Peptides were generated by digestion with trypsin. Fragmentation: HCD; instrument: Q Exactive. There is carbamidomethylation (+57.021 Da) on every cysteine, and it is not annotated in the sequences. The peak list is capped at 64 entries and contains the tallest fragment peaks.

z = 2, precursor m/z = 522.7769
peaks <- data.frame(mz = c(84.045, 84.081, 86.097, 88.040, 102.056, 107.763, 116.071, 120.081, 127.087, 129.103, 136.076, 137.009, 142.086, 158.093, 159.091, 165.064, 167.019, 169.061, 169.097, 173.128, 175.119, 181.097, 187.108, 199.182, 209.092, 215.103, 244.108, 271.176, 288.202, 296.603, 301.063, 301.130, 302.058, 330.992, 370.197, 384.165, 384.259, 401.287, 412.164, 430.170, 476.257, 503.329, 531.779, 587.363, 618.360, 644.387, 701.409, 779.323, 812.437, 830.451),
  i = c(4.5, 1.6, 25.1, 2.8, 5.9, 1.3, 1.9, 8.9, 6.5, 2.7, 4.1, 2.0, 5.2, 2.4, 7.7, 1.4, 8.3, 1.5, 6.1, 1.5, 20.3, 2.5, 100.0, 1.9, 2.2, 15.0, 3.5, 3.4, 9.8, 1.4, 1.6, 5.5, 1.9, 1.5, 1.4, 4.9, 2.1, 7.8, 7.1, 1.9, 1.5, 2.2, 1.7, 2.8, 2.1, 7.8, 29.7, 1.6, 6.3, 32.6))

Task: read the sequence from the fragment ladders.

Charge 2+ and m/z 522.7769 put the neutral mass of the precursor at 1043.539 Da.

The y series goes from the C-terminus, and its starting value is water plus a proton (19.018):
y1 175.119: +156.101 = R
y2 288.202: +113.083 = L/I
y3 401.287: +113.085 = L/I
y4 587.363: +186.076 = W
y5 644.387: +57.024 = G
y6 701.409: +57.022 = G
y7 830.451: +129.042 = E
How far from the last y ion to MH+? 214.10 = a mass that would fit D + V

So far the sequence reads <gap 214.10>EGGWLLR, with masses in place of the unread parts. Read L as L or I.

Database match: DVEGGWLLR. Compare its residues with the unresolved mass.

214.10 = DV (calculated 214.095)
Peptide mass: 1043.540 Da (calculated).

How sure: 99%
Identified fragments:
  175.119 y1
  288.202 y2
  401.287 y3
  587.363 y4
  644.387 y5
  701.409 y6
  830.451 y7
  215.103 b2
  158.093 y1-NH3
  271.176 y2-NH3
  384.259 y3-NH3
  812.437 y7-H2O
  88.040 a1
  187.108 a2
  244.108 int. GW
  301.130 int. GGW
  430.170 int. EGGW
  84.045 imm. E-H2O
  86.097 imm. L/I
  102.056 imm. E
  159.091 imm. W